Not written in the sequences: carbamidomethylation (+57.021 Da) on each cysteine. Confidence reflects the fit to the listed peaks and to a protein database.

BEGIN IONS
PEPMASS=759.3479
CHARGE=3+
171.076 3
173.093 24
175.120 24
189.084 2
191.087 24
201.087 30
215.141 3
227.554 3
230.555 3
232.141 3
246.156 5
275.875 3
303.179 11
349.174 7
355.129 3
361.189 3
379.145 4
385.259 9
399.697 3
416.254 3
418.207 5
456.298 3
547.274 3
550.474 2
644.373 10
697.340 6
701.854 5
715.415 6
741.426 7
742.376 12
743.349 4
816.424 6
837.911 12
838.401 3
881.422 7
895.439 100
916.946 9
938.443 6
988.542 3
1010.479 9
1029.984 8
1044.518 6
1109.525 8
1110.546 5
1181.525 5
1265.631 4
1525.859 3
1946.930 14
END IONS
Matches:
* AEENASTGNHGVVDPTHQQER (confidence 99%)
Molecular formula: C91H142N32O37; Precursor error: +0.2 ppm; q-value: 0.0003; Order taken from the database: A1-E2, T7-N9, G11-V12, H17-E20
Ions assigned:
a2: 173.093
y1: 175.120
b2: 201.087
y5^2: 349.174
y6^2: 399.697
y5: 697.340
y12^2: 701.854
y15^2: 837.911
y16^2: 881.422
y7: 895.439
y17^2: 916.946
y8: 1010.479
y19-NH3^2: 1029.984
y9: 1109.525
y11: 1265.631
y18: 1946.930

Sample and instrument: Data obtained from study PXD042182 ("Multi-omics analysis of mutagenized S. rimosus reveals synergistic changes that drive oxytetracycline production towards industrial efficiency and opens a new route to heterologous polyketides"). The sample was obtained from Streptomyces rimosus subsp. rimosus. Sample details: material: cells. Digestion of the proteins employed trypsin. Measured on Q Exactive HF. Fragment m/z values are singly charged equivalents where a charge could be assigned, and as recorded otherwise.